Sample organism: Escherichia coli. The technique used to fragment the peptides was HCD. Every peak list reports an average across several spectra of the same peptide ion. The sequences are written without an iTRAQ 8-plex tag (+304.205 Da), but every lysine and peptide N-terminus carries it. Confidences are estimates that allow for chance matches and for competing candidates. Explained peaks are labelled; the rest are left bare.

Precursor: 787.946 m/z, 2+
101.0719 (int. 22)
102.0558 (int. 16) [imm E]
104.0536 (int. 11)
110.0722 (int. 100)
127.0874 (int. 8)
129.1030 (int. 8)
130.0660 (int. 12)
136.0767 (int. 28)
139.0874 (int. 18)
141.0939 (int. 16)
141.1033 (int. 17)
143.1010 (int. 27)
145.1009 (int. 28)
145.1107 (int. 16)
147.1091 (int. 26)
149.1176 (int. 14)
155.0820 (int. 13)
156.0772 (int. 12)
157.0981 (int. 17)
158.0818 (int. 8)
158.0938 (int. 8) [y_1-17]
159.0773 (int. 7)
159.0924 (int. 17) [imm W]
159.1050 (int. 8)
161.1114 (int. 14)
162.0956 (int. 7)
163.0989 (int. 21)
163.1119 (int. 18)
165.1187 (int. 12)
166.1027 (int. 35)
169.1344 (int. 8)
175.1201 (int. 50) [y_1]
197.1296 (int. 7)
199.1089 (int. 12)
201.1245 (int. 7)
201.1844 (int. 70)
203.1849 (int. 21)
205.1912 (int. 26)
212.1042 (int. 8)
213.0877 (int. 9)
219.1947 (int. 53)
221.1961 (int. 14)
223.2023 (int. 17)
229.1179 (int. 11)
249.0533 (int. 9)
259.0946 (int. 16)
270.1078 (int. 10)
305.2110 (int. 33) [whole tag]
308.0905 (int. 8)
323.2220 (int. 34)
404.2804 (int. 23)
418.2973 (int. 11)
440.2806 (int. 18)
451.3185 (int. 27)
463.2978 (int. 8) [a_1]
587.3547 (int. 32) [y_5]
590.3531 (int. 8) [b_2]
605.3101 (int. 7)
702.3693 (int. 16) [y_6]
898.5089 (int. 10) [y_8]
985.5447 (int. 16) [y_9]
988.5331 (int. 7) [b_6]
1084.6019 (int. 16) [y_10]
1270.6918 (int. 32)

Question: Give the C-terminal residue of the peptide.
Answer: R = arginine.

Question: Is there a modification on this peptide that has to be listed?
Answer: No modifications to list.

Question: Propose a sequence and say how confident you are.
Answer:
1. WVSPVDAIVER | confident, 99%